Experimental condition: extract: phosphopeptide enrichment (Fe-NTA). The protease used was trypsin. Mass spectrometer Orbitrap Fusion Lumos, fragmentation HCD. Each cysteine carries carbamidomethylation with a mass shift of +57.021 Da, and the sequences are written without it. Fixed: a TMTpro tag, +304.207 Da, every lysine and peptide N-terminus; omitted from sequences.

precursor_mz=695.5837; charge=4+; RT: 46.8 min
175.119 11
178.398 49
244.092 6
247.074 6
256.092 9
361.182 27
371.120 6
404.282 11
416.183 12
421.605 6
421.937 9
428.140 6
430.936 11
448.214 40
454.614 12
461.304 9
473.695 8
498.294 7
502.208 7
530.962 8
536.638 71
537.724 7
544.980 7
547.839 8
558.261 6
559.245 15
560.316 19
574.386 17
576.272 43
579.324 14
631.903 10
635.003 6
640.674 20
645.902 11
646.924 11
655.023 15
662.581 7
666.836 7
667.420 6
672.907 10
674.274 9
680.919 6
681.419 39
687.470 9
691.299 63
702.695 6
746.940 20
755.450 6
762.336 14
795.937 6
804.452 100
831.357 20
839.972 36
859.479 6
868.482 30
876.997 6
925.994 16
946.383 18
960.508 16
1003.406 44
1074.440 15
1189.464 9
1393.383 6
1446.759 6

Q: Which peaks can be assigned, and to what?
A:
ion	m/z
y1	175.119
y3	361.182
y4	448.214
y5	576.272
y6	691.299
y7	762.336
b1	404.282
b2	461.304
b3	574.386
b4	687.470
b7^2	547.839
b9^2	645.902
b9^3	430.936
b10^2	681.419
b10^3	454.614
b11^2	746.940
b11^3	498.294
b12^2	804.452
b12^3	536.638
b13^2	839.972
b13^3	560.316
b14^2	868.482
b14^3	579.324
b15^2	925.994
y5-18	558.261
y5-17	559.245
y6-17	674.274
y8-98	831.357
y8-98^2	416.183
y9-98	946.383
y9-98^2	473.695
y10-98	1003.406
y10-98^2	502.208
y11-98	1074.440
y11-98^2	537.724
y12-98	1189.464
b10-17^2	672.907
b12-17^2	795.937
b14-18^2	859.479
b16-98^2	960.508
internal DQ	244.092
internal MD	247.074

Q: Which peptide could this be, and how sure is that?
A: VGLLNHRPVAMDAGDS[Phospho]ADQSGER
Posterior probability: 0.99
Lower-ranked matches: n/a

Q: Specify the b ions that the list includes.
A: b1, b2, b3, b4, b7, b9, b10, b11, b12, b13, b14 and b15.